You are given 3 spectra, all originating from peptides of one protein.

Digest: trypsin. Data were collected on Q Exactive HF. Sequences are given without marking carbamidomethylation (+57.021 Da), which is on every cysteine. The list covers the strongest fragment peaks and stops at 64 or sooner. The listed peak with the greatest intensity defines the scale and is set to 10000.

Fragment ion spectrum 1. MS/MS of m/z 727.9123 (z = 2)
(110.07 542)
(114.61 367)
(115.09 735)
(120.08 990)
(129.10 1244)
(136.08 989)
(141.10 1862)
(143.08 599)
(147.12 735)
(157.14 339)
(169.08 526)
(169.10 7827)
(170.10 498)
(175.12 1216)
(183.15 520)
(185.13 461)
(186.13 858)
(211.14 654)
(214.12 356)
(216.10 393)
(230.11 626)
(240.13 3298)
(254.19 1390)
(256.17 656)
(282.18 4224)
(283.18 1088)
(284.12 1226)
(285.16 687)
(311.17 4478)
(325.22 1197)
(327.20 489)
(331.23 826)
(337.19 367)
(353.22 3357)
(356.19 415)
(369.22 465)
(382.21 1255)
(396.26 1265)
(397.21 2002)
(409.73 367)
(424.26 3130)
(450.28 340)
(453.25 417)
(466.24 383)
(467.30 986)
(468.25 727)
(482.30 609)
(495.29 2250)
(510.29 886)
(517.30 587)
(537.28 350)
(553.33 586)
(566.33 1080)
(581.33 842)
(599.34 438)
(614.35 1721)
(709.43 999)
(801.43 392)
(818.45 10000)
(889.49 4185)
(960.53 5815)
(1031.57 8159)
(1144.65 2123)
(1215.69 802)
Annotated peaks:
175.12,y1 +R
466.24,y4 +YGA
537.28,y5 +A
818.45,y8 +PAL
409.73,y8(2+)
889.49,y9 +A
960.53,y10 +A
1031.57,y11 +A
1144.65,y12 +I
1215.69,y13 +A
143.08,b2 +AA
240.13,b3 +P
311.17,b4 +A
424.26,b5 +I
495.29,b6 +A
566.33,b7 +A
801.43,y8-NH3
283.18,a4
396.26,a5
467.30,a6
185.13,int AI
256.17,int AIA
282.18,int PAI
327.20,int AIAA
353.22,int APAI
136.08,immonium Y
Best candidate: AAPAIAAAPALAYGAR - secure

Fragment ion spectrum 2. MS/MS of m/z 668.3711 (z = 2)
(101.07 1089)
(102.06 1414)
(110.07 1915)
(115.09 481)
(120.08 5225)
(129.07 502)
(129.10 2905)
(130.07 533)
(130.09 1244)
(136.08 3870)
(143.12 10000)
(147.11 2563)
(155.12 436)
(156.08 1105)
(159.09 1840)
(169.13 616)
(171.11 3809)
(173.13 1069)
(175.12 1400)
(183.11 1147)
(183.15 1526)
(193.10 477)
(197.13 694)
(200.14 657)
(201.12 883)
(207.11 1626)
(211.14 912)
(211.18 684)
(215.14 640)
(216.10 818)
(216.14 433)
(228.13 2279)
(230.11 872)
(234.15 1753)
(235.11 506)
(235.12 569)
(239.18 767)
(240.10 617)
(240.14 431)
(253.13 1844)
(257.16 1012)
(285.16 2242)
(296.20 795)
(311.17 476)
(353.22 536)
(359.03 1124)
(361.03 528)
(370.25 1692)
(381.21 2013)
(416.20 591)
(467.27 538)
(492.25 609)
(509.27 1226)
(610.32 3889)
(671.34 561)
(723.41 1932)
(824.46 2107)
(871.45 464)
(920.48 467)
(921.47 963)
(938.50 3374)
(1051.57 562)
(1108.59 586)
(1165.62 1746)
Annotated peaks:
147.11,y1 +K
234.15,y2 +S
381.21,y3 +F
509.27,y4 +Q
610.32,y5 +T
723.41,y6 +I
824.46,y7 +T
938.50,y8 +N
1108.59,y10 +GL
1165.62,y11 +G
171.11,b2 +GL
228.13,b3 +G
285.16,b4 +G
129.10,y1-H2O
130.09,y1-NH3
216.14,y2-H2O
492.25,y4-NH3
920.48,y8-H2O
921.47,y8-NH3
143.12,a2
200.14,a3
257.16,a4
197.13,int TI-H2O
207.11,int FS-CO
215.14,int TI
216.10,int NT
230.11,int TQ
235.11,int FS
101.07,immonium Q
120.08,immonium F
Best candidate: GLGGLNTITQFSK - secure

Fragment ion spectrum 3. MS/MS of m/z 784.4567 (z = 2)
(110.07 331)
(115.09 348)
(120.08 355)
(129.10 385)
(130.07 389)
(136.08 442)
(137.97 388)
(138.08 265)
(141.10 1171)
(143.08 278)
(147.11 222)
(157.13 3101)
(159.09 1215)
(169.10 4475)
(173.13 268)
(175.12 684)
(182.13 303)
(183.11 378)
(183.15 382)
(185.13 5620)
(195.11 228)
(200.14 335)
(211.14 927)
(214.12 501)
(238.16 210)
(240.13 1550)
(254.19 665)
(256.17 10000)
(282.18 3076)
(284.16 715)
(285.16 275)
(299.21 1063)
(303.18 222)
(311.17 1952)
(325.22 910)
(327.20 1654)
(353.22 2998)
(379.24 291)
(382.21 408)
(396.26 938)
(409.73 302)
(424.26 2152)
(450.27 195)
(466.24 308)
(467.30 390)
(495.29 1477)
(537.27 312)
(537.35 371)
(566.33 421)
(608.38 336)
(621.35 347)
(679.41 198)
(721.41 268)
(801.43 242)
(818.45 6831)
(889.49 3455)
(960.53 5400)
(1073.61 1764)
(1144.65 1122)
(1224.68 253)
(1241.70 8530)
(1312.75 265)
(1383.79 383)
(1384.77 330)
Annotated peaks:
175.12,y1 +R
303.18,y3 +GA
466.24,y4 +Y
721.41,y7 +ALA
818.45,y8 +P
409.73,y8(2+)
889.49,y9 +A
960.53,y10 +A
1073.61,y11 +I
1144.65,y12 +A
1241.70,y13 +P
621.35,y13(2+)
1312.75,y14 +A
1383.79,y15 +A
185.13,b2 +AI
256.17,b3 +A
327.20,b4 +A
424.26,b5 +P
495.29,b6 +A
608.38,b7 +I
679.41,b8 +A
801.43,y8-NH3
1224.68,y13-NH3
238.16,b3-H2O
157.13,a2
299.21,a4
396.26,a5
467.30,a6
115.09,int AA-CO
141.10,int AP-CO
143.08,int AA
169.10,int AP
240.13,int AAP
282.18,int PAI
311.17,int AAPA
353.22,int IAAP
136.08,immonium Y
Best candidate: AIAAPAIAAPALAYGAR - secure

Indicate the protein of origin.
Cuticle protein 21.3 (P82167, Locusta migratoria).

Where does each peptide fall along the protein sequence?
GLGGLNTITQFSK (28-40), AAPAIAAAPALAYGAR (98-113), AIAAPAIAAPALAYGAR (114-130).

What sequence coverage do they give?
46 of 200 residues, which is 23%.